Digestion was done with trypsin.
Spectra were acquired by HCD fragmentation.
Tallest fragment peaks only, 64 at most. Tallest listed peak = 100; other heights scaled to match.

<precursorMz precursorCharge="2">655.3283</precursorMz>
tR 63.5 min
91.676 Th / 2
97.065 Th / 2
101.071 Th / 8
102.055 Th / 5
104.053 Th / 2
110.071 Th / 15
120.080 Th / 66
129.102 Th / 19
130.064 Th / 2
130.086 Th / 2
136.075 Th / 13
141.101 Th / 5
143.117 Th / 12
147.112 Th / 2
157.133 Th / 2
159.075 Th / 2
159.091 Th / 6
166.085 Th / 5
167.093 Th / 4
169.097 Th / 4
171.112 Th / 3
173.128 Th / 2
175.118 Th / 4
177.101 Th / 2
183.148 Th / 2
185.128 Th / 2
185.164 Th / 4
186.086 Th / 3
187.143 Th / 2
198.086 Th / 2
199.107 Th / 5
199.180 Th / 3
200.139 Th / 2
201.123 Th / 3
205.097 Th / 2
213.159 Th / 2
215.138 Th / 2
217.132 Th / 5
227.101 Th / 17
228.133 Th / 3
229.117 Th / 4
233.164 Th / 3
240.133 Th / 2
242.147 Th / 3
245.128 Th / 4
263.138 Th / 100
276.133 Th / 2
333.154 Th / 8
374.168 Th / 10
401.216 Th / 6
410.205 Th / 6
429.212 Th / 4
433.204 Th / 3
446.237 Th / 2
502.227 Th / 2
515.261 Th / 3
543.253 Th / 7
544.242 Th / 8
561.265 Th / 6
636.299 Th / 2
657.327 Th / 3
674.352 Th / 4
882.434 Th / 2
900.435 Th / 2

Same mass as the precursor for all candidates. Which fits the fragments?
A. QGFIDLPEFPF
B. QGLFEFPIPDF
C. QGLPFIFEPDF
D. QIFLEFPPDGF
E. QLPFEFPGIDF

Answer: A
Matched ions (b and y): 10 for A, 3 for B, 2 for C, 2 for D and 2 for E.

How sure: confident, 99%
What each peak is:
263.138: y2
120.080: imm(F)
227.101: internal PE
374.168: internal PEF
101.071: a1
544.242: b5-NH3
333.154: b3
543.253: b5-H2O
561.265: b5
410.205: y3
102.055: imm(E)
166.085: y1
199.107: internal PE-CO
674.352: b6
245.128: y2-H2O
229.117: internal ID
429.212: b4-NH3
186.086: b2
201.123: internal ID-CO
433.204: internal GFID
657.327: b6-NH3
636.299: y5
900.435: b8
205.097: internal GF
177.101: internal GF-CO
446.237: b4
882.434: b8-H2O